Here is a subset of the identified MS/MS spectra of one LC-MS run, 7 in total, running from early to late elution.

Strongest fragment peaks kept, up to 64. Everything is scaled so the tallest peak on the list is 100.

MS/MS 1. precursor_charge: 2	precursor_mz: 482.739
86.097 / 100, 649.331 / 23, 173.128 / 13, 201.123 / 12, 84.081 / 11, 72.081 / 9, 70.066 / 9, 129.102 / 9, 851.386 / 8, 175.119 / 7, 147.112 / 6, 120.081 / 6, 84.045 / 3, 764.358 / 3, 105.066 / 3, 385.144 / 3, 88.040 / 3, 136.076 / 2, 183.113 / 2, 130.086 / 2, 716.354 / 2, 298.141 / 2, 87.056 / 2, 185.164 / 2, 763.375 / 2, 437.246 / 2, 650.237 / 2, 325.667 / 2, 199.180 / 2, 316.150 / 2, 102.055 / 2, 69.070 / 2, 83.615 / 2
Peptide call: ISDPDYVR
Certainty: 99%
Labelled peaks:
70.066: Imm-P
72.081: Imm-V
86.097: Imm-L/I
88.040: Imm-D
136.076: Imm-Y
173.128: a2
175.119: y1
183.113: b2-H2O
201.123: b2
298.141: b3-H2O
316.150: b3
437.246: y3
649.331: y5
764.358: y6
851.386: y7

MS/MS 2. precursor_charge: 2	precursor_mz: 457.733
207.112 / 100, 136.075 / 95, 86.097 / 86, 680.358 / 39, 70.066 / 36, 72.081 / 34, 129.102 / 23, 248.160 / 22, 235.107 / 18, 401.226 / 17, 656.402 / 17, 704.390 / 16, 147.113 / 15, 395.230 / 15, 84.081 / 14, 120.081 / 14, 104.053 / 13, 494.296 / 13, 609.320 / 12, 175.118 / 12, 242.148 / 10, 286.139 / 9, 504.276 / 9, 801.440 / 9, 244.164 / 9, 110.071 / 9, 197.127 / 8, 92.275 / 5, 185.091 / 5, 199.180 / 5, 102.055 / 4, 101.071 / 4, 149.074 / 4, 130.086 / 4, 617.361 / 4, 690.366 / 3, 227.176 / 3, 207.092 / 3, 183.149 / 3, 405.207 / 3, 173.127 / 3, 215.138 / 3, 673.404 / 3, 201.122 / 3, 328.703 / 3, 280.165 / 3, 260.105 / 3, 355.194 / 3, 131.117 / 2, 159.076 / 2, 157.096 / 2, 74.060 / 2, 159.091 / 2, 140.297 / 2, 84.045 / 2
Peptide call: AYADVFTK
Certainty: 99%
Labelled peaks:
72.081: Imm-V
74.060: Imm-T
84.081: Imm-K-NH3
120.081: Imm-F
129.102: y1-H2O
130.086: y1-NH3
136.075: Imm-Y
147.113: y1
207.112: a2
235.107: b2
248.160: y2
286.139: internal ADV
395.230: y3
494.296: y4
609.320: y5
680.358: y6

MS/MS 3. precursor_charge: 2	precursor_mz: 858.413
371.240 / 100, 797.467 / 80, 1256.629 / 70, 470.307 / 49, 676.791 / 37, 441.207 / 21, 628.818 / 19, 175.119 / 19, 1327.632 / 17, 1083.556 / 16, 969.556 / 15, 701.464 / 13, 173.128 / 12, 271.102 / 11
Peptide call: VTSTDEDGNPMVVPVR
Certainty: 90%
Labelled peaks:
173.128: a2
175.119: y1
371.240: y3
470.307: y4
797.467: y7
1083.556: y10
1327.632: y12

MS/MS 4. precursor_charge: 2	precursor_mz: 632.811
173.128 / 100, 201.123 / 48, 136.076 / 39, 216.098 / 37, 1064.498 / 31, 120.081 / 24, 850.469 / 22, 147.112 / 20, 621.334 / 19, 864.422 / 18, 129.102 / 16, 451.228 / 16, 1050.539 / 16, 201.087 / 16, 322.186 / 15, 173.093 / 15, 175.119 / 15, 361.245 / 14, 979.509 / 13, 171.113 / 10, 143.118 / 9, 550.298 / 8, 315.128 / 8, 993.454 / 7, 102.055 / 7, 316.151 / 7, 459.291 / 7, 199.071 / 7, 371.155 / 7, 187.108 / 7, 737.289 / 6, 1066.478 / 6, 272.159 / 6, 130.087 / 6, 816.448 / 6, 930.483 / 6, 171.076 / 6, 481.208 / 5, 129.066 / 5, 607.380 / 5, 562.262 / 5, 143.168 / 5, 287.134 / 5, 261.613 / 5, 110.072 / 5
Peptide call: SLAENEAVEFR
Certainty: 99%
Labelled peaks:
102.055: Imm-E
120.081: Imm-F
143.118: internal AV-CO
171.113: internal AV
173.093: internal AE-CO
173.128: a2
175.119: y1
201.087: internal AE
201.123: b2
272.159: b3
315.128: internal AEN
322.186: y2
451.228: y3
550.298: y4
621.334: y5
864.422: y7
993.454: y8
1064.498: y9

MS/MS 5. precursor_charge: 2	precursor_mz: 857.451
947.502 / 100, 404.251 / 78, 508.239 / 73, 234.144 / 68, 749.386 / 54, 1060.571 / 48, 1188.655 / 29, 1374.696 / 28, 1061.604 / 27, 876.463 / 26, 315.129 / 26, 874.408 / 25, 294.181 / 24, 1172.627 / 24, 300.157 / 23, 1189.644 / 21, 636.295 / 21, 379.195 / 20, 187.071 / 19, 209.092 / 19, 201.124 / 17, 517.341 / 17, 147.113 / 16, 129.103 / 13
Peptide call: EPLGEQLATEEIGISK
Certainty: 99%
Labelled peaks:
129.103: y1-H2O
147.113: y1
187.071: internal GE
201.124: internal IS
209.092: b2-H2O
234.144: y2
300.157: internal LGE
315.129: internal GEQ
379.195: b4-H2O
404.251: y4
508.239: b5-H2O
517.341: y5
636.295: b6-H2O
749.386: b7-H2O
876.463: y8
947.502: y9
1060.571: y10
1188.655: y11
1374.696: y13

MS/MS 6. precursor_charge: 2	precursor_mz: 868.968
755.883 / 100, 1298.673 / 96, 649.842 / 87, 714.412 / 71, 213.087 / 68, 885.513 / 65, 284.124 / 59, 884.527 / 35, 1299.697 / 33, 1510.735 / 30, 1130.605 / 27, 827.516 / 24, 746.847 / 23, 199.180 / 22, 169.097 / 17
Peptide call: LIPDPADMGIITPEVR
Certainty: 90%
Labelled peaks:
169.097: internal PA
199.180: a2
213.087: internal PD
284.124: internal DPA
649.842: y12++
714.412: y6
755.883: y14++
884.527: y8
1130.605: y10
1298.673: y12
1510.735: y14

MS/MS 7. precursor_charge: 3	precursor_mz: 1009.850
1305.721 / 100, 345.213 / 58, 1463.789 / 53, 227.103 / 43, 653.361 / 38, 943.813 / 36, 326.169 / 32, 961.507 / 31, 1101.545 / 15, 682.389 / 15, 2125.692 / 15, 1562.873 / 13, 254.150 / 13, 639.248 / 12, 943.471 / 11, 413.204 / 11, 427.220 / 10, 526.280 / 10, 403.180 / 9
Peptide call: LSPEVSTLSC[Carbamidomethyl]YDIVGTPGVAADLSHIPTK
Certainty: 90%
Labelled peaks:
227.103: internal PE
254.150: internal PGV
326.169: internal PEV
345.213: y3
413.204: internal SPEV
427.220: b4
653.361: y13++
682.389: y6
1305.721: y13
1463.789: y15
1562.873: y16

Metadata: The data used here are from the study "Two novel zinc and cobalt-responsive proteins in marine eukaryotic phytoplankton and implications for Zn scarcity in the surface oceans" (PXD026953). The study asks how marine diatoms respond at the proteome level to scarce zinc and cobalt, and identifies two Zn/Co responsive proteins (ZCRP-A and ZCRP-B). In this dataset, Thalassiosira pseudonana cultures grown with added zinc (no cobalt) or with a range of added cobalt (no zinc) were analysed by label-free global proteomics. Experimental condition: organism: Thalassiosira pseudonana; strain: CCMP1335; material: whole cells; treatment: zinc added (no cobalt); time: log phase; medium: EDTA-buffered trace metal seawater medium. Protease: trypsin. Recorded on Q Exactive.